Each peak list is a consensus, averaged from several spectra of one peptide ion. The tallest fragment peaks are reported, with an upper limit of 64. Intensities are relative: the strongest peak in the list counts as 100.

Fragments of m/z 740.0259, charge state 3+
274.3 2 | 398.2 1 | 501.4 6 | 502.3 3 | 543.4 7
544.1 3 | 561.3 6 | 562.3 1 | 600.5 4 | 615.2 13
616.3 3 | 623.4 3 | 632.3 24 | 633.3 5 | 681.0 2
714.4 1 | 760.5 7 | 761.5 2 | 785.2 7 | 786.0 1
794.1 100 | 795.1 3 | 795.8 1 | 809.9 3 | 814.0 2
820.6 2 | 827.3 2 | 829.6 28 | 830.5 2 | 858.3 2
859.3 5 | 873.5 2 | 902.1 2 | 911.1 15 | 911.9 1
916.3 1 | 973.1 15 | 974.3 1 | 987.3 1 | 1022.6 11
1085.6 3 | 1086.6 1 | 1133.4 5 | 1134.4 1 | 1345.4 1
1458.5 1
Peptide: IGNIYAPEDC[Carbamidomethyl]PDLC[Carbamidomethyl]VNIVR, 99%
PTMs: carbamidomethylation on C10 and carbamidomethylation on C14
Elemental formula: C95H152N26O31S2
Theoretical neutral mass: 2217.0558 Da
Organism: Gallus gallus
Order not fixed by the main ion series: I1-I4, P7-D9, P11-L13, N16-I17
Interpreted peaks:
- 501.4: y4
- 600.5: y5
- 760.5: y6
- 1085.6: y9
- 623.4: y10++
- 794.1: y13++
- 829.6: y14++
- 911.1: y15++
- 561.3: b5
- 632.3: b6
- 1133.4: b10
- 809.9: b14++
- 859.3: b15++
- 973.1: b17++
- 1022.6: b18++
- 820.6: y14-H2O++
- 615.2: b6-NH3 or y10-NH3++
- 562.3: b5 iso1
- 633.3: b6 iso1
- 761.5: y6 iso1
- 1086.6: y9 iso1
- 1134.4: b10 iso1

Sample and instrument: Biological source: Gallus gallus. Fragmentation used: CID. Expect fragment mass errors of up to 0.5 m/z.